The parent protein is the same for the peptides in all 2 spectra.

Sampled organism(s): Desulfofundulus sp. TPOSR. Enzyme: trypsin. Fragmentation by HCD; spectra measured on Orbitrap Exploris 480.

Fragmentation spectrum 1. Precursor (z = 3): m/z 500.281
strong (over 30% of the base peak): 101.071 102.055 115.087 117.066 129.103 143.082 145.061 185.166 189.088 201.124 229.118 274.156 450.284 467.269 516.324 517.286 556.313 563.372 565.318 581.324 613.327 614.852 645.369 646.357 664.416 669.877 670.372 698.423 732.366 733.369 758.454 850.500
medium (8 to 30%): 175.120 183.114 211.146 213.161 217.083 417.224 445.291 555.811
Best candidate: AAQVEELLEAAARK
Estimated confidence: 0.99
What each peak is:
  445.29 y4
  516.32 y5
  645.37 y6
  758.45 y7
  565.32 y10^2+
  614.85 y11^2+
  143.08 b2
  129.10 y1-H2O
  556.31 y10-H2O^2+
  669.88 y12-H2O^2+
  670.37 y12-NH3^2+
  115.09 a2
  101.07 Imm-Q
  102.06 Imm-E
Further peaks fit a co-eluting peptide: GSEDIM[+15.9949]WTIKFR, charge 3, m/z 500.25; its peaks: b2 145.06, y1 175.12, y3 450.28, y4 563.37, y5 664.42, y6 850.50

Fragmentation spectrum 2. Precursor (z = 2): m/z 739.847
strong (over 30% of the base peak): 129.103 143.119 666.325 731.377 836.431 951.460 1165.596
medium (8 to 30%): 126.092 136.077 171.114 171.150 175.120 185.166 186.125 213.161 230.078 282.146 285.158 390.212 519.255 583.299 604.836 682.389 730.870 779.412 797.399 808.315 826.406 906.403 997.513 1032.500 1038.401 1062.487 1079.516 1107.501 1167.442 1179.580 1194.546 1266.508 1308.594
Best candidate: GINDQDGIFENTR
Estimated confidence: 0.90
What each peak is:
  175.12 y1
  390.21 y3
  519.26 y4
  666.33 y5
  779.41 y6
  836.43 y7
  951.46 y8
  1079.52 y9
  1194.55 y10
  1308.59 y11
  171.11 b2
  285.16 b3
  1062.49 y9-NH3
  143.12 a2
  230.08 internal-ND

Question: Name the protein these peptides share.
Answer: DUF7744 domain-containing protein (SAMN02745219_00714, A0A1M6CPV5, Desulfofundulus thermosubterraneus).

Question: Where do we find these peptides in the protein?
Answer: AAQVEELLEAAARK (555-568), GINDQDGIFENTR (641-653).

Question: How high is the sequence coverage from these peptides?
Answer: They cover 27 of 1073 residues (3%).